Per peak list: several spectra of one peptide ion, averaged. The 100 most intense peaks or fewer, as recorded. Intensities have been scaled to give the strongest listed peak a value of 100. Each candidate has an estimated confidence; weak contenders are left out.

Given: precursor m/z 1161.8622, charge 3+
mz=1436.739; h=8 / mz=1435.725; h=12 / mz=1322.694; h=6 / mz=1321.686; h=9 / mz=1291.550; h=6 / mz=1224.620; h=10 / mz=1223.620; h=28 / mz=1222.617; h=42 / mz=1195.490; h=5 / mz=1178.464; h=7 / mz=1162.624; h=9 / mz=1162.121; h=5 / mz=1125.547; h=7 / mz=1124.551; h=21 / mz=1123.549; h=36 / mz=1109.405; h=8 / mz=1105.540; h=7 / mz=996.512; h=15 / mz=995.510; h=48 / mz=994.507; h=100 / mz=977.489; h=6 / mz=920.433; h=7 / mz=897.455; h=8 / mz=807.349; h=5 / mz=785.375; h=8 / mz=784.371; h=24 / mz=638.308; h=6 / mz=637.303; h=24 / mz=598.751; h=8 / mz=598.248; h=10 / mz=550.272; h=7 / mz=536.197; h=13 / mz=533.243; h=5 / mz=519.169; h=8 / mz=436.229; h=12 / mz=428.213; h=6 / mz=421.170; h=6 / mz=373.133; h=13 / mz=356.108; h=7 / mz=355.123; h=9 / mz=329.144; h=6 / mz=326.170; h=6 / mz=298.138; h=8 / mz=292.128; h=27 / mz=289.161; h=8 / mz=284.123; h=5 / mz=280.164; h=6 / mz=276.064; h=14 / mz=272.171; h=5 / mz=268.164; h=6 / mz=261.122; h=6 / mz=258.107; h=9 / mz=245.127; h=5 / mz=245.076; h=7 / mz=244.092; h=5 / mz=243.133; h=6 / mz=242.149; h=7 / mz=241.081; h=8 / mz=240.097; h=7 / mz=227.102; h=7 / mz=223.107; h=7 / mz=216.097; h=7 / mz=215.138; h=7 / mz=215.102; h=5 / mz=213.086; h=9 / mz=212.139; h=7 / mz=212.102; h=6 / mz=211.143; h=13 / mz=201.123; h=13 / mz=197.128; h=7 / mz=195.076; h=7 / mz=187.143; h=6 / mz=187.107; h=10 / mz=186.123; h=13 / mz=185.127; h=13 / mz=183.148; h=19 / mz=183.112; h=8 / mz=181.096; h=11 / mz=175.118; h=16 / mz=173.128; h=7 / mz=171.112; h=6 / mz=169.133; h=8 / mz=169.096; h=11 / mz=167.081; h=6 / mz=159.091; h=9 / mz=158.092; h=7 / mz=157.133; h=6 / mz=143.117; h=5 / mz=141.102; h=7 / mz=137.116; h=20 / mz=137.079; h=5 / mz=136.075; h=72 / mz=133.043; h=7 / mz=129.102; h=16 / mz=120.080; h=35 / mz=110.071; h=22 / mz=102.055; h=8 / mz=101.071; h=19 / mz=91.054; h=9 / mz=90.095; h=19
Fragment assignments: imm(Q) 101.071 | imm(E) 102.055 | imm(F) 120.080 | imm(C(cam)) 133.043 | imm(Y) 136.075 | imm(Y) isotope 137.079 | y1-NH3+ 158.092 | y1+ 175.118 | b2-CH4SO+ 212.139 | y3+ 289.161 | int(VEP) 326.170 | int(DVN) 329.144 | int(QED-H2O) 355.123 | int(QED) 373.133 | int(YQE) 421.170 | int(DVNV) 428.213 | y4+ 436.229 | y5-NH3+ 533.243 | int(YQED) 536.197 | y5+ 550.272 | y6+ 637.303 | y6+ isotope 638.308 | y7+ 784.371 | y7+ isotope 785.375 | y8+ 897.455 | y9-NH3+ 977.489 | y9+ 994.507 | y9+ isotope 995.510 | y9+ 2nd isotope 996.512 | y10-H2O+ 1105.540 | y10+ 1123.549 | y10+ isotope 1124.551 | y10+ 2nd isotope 1125.547 | y11+ 1222.617 | y11+ isotope 1223.620 | y11+ 2nd isotope 1224.620 | y12+ 1321.686 | y12+ isotope 1322.694 | y13+ 1435.725 | y13+ isotope 1436.739
Putative IDs: {"M(ox)KYDT(ac)SELC(cam)DIYQEDVNVVEPLFSNFGGR": 0.90}
Modified residues: oxidation on M1, acetylation on T5 and carbamidomethylation on C9 | Calculated monoisotopic mass: 3482.5646 Da | Explained intensity: 56% | Source protein: Regulator of ribonuclease activity A (rraA, P0A8R0) | Protein's organism: Escherichia coli

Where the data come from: Derived from Escherichia coli. Fragmentation technique: HCD.